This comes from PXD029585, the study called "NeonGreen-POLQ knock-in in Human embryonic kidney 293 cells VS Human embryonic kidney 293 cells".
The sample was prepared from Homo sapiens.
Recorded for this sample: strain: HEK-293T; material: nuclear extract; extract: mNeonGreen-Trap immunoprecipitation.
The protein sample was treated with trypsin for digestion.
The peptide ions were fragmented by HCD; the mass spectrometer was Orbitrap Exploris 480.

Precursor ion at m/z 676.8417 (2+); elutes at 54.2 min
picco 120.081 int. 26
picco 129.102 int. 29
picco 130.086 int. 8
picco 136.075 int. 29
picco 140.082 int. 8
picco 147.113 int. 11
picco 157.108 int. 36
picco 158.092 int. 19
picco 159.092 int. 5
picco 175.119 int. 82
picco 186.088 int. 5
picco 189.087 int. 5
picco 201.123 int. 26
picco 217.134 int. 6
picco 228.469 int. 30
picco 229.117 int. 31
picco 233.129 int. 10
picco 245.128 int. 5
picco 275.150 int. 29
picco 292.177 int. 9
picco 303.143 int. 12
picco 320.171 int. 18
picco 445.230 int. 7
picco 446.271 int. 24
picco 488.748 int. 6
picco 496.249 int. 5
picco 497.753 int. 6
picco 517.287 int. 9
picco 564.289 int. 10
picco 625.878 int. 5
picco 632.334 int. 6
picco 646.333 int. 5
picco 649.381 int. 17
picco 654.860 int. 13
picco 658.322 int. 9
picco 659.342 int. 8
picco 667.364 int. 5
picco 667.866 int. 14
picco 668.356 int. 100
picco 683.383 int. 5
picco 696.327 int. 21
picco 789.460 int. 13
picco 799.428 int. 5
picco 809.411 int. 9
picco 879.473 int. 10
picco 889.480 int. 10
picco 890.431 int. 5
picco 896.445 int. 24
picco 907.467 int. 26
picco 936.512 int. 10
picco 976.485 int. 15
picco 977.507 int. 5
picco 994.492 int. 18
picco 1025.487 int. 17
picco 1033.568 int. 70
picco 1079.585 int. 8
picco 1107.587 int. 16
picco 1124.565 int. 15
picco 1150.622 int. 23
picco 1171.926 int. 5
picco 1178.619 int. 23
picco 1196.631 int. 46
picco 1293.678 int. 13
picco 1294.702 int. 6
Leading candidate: VEVESIAETYGR
Est. probability: 90%
Modified residues: none | Calculated monoisotopic mass: 1351.6620 Da | Matched intensity: 28% | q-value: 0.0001 | Source protein: Uncharacterized protein C2orf42 (C2orf42, Q9NWW7) | Position in protein: 476-487 | Neutral mass: 1351.669 Da
Ions assigned:
picco 120.081 int. 26 "?"
picco 129.102 int. 29 "?"
picco 130.086 int. 8 "?"
picco 136.075 int. 29 "immonium Y"
picco 140.082 int. 8 "?"
picco 147.113 int. 11 "?"
picco 157.108 int. 36 "y1-H2O"
picco 158.092 int. 19 "y1-NH3"
picco 159.092 int. 5 "?"
picco 175.119 int. 82 "y1"
picco 186.088 int. 5 "?"
picco 189.087 int. 5 "?"
picco 201.123 int. 26 "a2"
picco 217.134 int. 6 "?"
picco 228.469 int. 30 "?"
picco 229.117 int. 31 "b2"
picco 233.129 int. 10 "?"
picco 245.128 int. 5 "?"
picco 275.150 int. 29 "?"
picco 292.177 int. 9 "?"
picco 303.143 int. 12 "?"
picco 320.171 int. 18 "?"
picco 445.230 int. 7 "?"
picco 446.271 int. 24 "?"
picco 488.748 int. 6 "?"
picco 496.249 int. 5 "y4"
picco 497.753 int. 6 "?"
picco 517.287 int. 9 "?"
picco 564.289 int. 10 "?"
picco 625.878 int. 5 "?"
picco 632.334 int. 6 "?"
picco 646.333 int. 5 "?"
picco 649.381 int. 17 "?"
picco 654.860 int. 13 "?"
picco 658.322 int. 9 "?"
picco 659.342 int. 8 "?"
picco 667.364 int. 5 "?"
picco 667.866 int. 14 "?"
picco 668.356 int. 100 "?"
picco 683.383 int. 5 "?"
picco 696.327 int. 21 "y6"
picco 789.460 int. 13 "?"
picco 799.428 int. 5 "?"
picco 809.411 int. 9 "y7"
picco 879.473 int. 10 "?"
picco 889.480 int. 10 "?"
picco 890.431 int. 5 "?"
picco 896.445 int. 24 "y8"
picco 907.467 int. 26 "?"
picco 936.512 int. 10 "?"
picco 976.485 int. 15 "?"
picco 977.507 int. 5 "?"
picco 994.492 int. 18 "?"
picco 1025.487 int. 17 "y9"
picco 1033.568 int. 70 "?"
picco 1079.585 int. 8 "?"
picco 1107.587 int. 16 "?"
picco 1124.565 int. 15 "y10"
picco 1150.622 int. 23 "?"
picco 1171.926 int. 5 "?"
picco 1178.619 int. 23 "?"
picco 1196.631 int. 46 "?"
picco 1293.678 int. 13 "?"
picco 1294.702 int. 6 "?"